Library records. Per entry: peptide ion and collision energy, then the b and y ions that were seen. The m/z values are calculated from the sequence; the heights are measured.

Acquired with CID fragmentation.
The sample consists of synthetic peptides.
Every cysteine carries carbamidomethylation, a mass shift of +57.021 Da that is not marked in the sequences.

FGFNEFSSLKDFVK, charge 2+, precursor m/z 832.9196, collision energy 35
246.181 / 32 y2
352.166 / 24 b3
393.250 / 274 y3
462.263 / 30 y8++
466.208 / 94 b4
508.277 / 388 y4
535.798 / 44 y9++
579.285 / 46 b10++
595.251 / 219 b5
600.319 / 74 y10++
636.372 / 386 y5
636.798 / 386 b11++
657.340 / 613 y11++
710.333 / 76 b12++
730.875 / 573 y12++
742.320 / 147 b6
749.456 / 226 y6
759.385 / 342 y13++
759.867 / 342 b13++
829.352 / 1 b7
836.488 / 24 y7
916.384 / 47 b8
923.520 / 941 y8
1029.468 / 76 b9
1070.588 / 1000 y9
1157.563 / 82 b10
1199.631 / 269 y10
1272.589 / 368 b11
1313.674 / 180 y11
1419.658 / 183 b12
1460.742 / 58 y12
1517.763 / 14 y13
1518.726 / 401 b13

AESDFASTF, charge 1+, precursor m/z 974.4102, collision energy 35
288.119 / 15 b3
354.166 / 22 y3
403.146 / 99 b4
425.203 / 16 y4
550.214 / 138 b5
572.271 / 106 y5
621.251 / 663 b6
687.298 / 22 y6
708.284 / 398 b7
774.330 / 221 y7
809.331 / 1000 b8
903.373 / 11 y8

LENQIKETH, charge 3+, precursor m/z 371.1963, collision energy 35
129.066 / 21 y2++
156.077 / 184 y1
193.587 / 1 y3++
243.134 / 171 b2
257.124 / 90 y2
314.177 / 18 y5++
363.711 / 17 b6++
378.206 / 4 y6++
386.167 / 37 y3
428.232 / 29 b7++
435.227 / 1000 y7++
485.235 / 18 b4
499.749 / 811 y8++
514.262 / 40 y4
598.320 / 10 b5
627.346 / 30 y5
726.414 / 7 b6
755.405 / 2 y6
855.457 / 2 b7
869.448 / 3 y7

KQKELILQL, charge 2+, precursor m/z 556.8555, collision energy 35
257.161 / 68 b2
260.160 / 264 y2
370.737 / 44 b6++
373.245 / 257 y3
385.256 / 58 b3
427.279 / 157 b7++
428.779 / 8 y7++
486.329 / 82 y4
491.308 / 773 b8++
492.808 / 36 y8++
514.298 / 43 b4
599.413 / 50 y5
627.382 / 278 b5
728.455 / 48 y6
740.466 / 830 b6
853.551 / 1000 b7
856.550 / 192 y7
981.609 / 34 b8
984.609 / 438 y8

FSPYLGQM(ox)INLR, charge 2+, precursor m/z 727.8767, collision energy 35
235.108 / 6 b2
288.203 / 10 y2
332.160 / 1 b3
402.246 / 41 y3
424.226 / 5 y7++
480.768 / 8 y8++
495.224 / 21 b4
515.330 / 22 y4
562.300 / 7 y9++
608.308 / 101 b5
610.826 / 1000 y10++
654.342 / 32 y11++
662.365 / 31 y5
665.329 / 19 b6
790.424 / 29 y6
793.388 / 9 b7
847.445 / 224 y7
940.423 / 20 b8
960.530 / 68 y8
1053.507 / 29 b9
1123.593 / 10 y9
1167.550 / 10 b10
1220.646 / 19 y10
1280.634 / 19 b11
1307.678 / 2 y11

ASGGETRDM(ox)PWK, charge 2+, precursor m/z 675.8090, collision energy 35
216.098 / 15 b3
273.119 / 15 b4
330.159 / 14 b7++
333.192 / 48 y2
387.672 / 7 b8++
402.162 / 34 b5
430.245 / 214 y3
461.190 / 38 b9++
475.232 / 64 y7++
503.210 / 14 b6
509.717 / 40 b10++
568.264 / 36 y9++
577.280 / 468 y4
596.774 / 193 y10++
602.756 / 109 b11++
640.290 / 135 y11++
659.311 / 140 b7
692.307 / 30 y5
774.338 / 1000 b8
848.408 / 25 y6
921.373 / 508 b9
949.456 / 126 y7
1018.426 / 26 b10
1078.499 / 8 y8
1135.520 / 4 y9
1192.542 / 23 y10
1204.505 / 221 b11

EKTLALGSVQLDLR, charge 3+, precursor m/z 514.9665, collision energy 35
175.119 / 55 y1
202.119 / 1 y3++
258.145 / 45 b2
258.661 / 45 y4++
272.160 / 12 b5++
288.203 / 587 y2
322.690 / 145 y5++
328.703 / 11 b6++
357.213 / 30 b7++
359.193 / 7 b3
372.224 / 153 y6++
400.729 / 33 b8++
403.230 / 376 y3
415.740 / 57 y7++
444.251 / 305 y8++
450.263 / 201 b9++
472.277 / 22 b4
500.793 / 137 y9++
516.314 / 21 y4
536.311 / 50 y10++
543.314 / 49 b5
570.835 / 112 b11++
628.348 / 189 b12++
643.377 / 63 y12++
644.373 / 1000 y5
656.398 / 120 b6
684.890 / 46 b13++
707.425 / 3 y13++
713.419 / 44 b7
743.441 / 80 y6
800.451 / 81 b8
830.473 / 20 y7
887.495 / 60 y8
899.520 / 78 b9
1000.579 / 1 y9
1027.578 / 24 b10
1071.616 / 1 y10
1255.689 / 1 b12

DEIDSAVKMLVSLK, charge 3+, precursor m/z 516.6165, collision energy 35
147.113 / 1 y1
174.118 / 1 y3++
223.652 / 2 y4++
245.077 / 191 b2
260.197 / 3 y2
280.194 / 3 y5++
345.715 / 6 y6++
347.229 / 11 y3
358.161 / 23 b3
409.762 / 23 y7++
429.714 / 4 b8++
446.297 / 45 y4
459.296 / 10 y8++
473.188 / 12 b4
494.815 / 15 y9++
495.234 / 21 b9++
538.331 / 66 y10++
551.776 / 6 b10++
559.381 / 16 y5
560.220 / 5 b5
595.844 / 257 y11++
601.310 / 3 b11++
631.257 / 4 b6
644.826 / 5 b12++
652.386 / 1000 y12++
690.422 / 19 y6
701.368 / 2 b13++
716.908 / 14 y13++
730.325 / 9 b7
818.517 / 3 y7
858.420 / 3 b8
917.585 / 1 y8
988.622 / 1 y9
989.461 / 5 b9
1075.654 / 1 y10
1102.545 / 1 b10
1201.613 / 1 b11
1303.765 / 1 y12

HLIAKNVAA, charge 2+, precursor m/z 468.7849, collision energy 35
161.092 / 30 y2
218.139 / 5 b4++
251.150 / 927 b2
260.160 / 10 y3
282.187 / 6 b5++
287.171 / 1 y6++
339.208 / 43 b6++
343.713 / 8 y7++
364.234 / 198 b3
388.742 / 278 b7++
400.255 / 6 y8++
424.261 / 737 b8++
435.271 / 143 b4
502.298 / 50 y5
563.366 / 121 b5
573.336 / 275 y6
677.409 / 28 b6
686.420 / 1000 y7
776.478 / 76 b7
799.504 / 189 y8
847.515 / 10 b8

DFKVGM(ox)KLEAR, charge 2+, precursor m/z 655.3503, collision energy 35
246.156 / 168 y2
263.103 / 8 b2
274.147 / 8 b5++
308.692 / 4 y5++
375.199 / 56 y3
382.210 / 5 y6++
391.198 / 37 b3
460.255 / 37 y8++
468.255 / 8 b8++
488.283 / 61 y4
490.266 / 194 b4
524.303 / 225 y9++
532.776 / 20 b9++
547.287 / 35 b5
568.294 / 20 b10++
597.837 / 1000 y10++
616.378 / 135 y5
694.323 / 16 b6
763.413 / 33 y6
820.435 / 383 y7
822.418 / 34 b7
919.503 / 247 y8
935.502 / 18 b8
1047.598 / 26 y9
1064.544 / 124 b9
1135.582 / 42 b10

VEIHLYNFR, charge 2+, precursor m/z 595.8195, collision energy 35
175.119 / 10 y1
229.118 / 120 b2
240.134 / 1 b4++
300.150 / 1 y4++
322.187 / 34 y2
342.202 / 20 b3
356.692 / 1 y5++
378.208 / 3 b6++
425.222 / 724 y6++
435.229 / 5 b7++
436.230 / 108 y3
479.261 / 227 b4
481.764 / 1000 y7++
508.764 / 3 b8++
546.285 / 114 y8++
592.345 / 1 b5
599.294 / 73 y4
712.378 / 661 y5
755.409 / 61 b6
849.437 / 391 y6
869.452 / 25 b7
962.521 / 124 y7
1016.520 / 20 b8
1091.563 / 7 y8

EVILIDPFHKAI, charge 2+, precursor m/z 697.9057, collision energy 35
203.139 / 12 y2
229.118 / 208 b2
331.234 / 194 y3
342.202 / 512 b3
414.224 / 13 y7++
455.286 / 587 b4
468.293 / 145 y4
470.766 / 59 y8++
527.308 / 98 y9++
568.370 / 297 b5
583.850 / 370 y10++
596.840 / 85 b10++
615.361 / 43 y5
632.358 / 669 b11++
683.397 / 286 b6
712.414 / 1000 y6
780.450 / 4 b7
827.441 / 747 y7
927.519 / 45 b8
940.525 / 498 y8
1053.609 / 348 y9
1064.578 / 198 b9
1166.693 / 88 y10
1192.672 / 37 b10
1263.710 / 4 b11
1265.762 / 4 y11

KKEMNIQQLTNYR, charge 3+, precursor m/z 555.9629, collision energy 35
175.119 / 133 y1
257.197 / 70 b2
259.144 / 24 b4++
277.140 / 49 y4++
316.165 / 16 b5++
333.682 / 49 y5++
338.182 / 162 y2
372.707 / 159 b6++
386.240 / 62 b3
397.711 / 66 y6++
436.737 / 265 b7++
452.225 / 558 y3
461.741 / 88 y7++
500.766 / 275 b8++
517.280 / 141 b4
518.283 / 179 y8++
553.273 / 16 y4
575.304 / 49 y9++
607.832 / 132 b10++
631.323 / 172 b5
640.824 / 129 y10++
664.853 / 125 b11++
666.357 / 1000 y5
705.346 / 62 y11++
744.407 / 290 b6
746.385 / 136 b12++
769.393 / 395 y12++
794.416 / 968 y6
872.466 / 135 b7
922.474 / 145 y7
1000.524 / 31 b8
1035.558 / 14 y8
1113.609 / 8 b9
1149.601 / 3 y9